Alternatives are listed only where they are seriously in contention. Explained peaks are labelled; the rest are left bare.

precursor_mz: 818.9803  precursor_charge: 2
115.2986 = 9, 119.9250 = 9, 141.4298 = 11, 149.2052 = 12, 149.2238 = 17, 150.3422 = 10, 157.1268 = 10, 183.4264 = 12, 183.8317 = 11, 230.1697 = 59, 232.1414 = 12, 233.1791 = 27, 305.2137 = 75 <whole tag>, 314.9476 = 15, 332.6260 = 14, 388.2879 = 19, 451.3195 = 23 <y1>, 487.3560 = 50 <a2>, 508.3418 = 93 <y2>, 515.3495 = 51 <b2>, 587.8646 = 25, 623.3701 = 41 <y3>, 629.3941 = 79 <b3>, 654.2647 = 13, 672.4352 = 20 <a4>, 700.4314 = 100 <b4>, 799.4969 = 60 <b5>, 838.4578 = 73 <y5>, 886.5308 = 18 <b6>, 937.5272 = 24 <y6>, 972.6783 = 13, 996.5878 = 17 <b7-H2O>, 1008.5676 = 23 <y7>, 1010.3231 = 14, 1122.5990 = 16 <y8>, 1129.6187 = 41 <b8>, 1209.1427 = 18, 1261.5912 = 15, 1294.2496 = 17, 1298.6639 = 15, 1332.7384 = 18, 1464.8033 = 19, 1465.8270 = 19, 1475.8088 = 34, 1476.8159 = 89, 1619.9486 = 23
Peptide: (tmtpro)-PLNAVSQDGK(tmtpro) [99%]
Molecular formula: C59[13C]14H123N15[15N]4O22; Monoisotopic mass: 1635.9441 Da; Share of listed intensity explained: 58%; Neutral mass: 1635.946 Da; Residues whose order the peaks leave open: P1-L2

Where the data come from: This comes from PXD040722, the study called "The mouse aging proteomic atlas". The sample material stems from Mus musculus. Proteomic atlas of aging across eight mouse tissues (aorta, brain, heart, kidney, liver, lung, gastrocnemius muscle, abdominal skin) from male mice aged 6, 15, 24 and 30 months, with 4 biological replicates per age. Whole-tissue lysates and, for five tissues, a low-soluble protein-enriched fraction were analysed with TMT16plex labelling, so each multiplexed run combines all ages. Recorded for this sample: strain: C57BL/6J; genotype: wild type; mixed in run: ages 6, 15, 24 and 30 months. Enzyme: trypsin. Spectra from Orbitrap Fusion Lumos.